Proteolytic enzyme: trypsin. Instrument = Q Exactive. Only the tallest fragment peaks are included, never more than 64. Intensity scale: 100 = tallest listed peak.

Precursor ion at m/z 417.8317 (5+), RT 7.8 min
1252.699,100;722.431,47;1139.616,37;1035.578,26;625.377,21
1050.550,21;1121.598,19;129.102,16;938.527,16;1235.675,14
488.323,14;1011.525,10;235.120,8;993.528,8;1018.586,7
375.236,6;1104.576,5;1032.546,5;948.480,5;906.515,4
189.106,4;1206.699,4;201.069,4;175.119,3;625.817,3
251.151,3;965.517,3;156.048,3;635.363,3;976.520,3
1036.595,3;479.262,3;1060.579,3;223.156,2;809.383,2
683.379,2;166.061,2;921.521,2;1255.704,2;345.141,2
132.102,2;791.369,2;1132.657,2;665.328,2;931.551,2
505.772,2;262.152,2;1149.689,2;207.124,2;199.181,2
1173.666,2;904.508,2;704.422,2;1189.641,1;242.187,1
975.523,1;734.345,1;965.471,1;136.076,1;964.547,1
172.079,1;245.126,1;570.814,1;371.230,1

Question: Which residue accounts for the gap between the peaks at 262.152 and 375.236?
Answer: Peak-to-peak difference 113.084; matches leucine or isoleucine (L/I), residue mass 113.084.

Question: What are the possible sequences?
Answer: LKEVLHADSGPCLPHLLSR, almost certain

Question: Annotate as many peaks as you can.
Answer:
- y6, 722.431
- y9, 1035.578
- y5, 625.377
- b10, 1050.550
- y8, 938.527
- y4, 488.323
- y3, 375.236
- b10-H2O, 1032.546
- y1, 175.119
- b12^2+, 625.817
- b9-NH3, 976.520
- internal EVLH, 479.262
- y2, 262.152
- y6-H2O, 704.422
- b2, 242.187
- b9-H2O, 975.523
- y2-NH3, 245.126
- b3, 371.230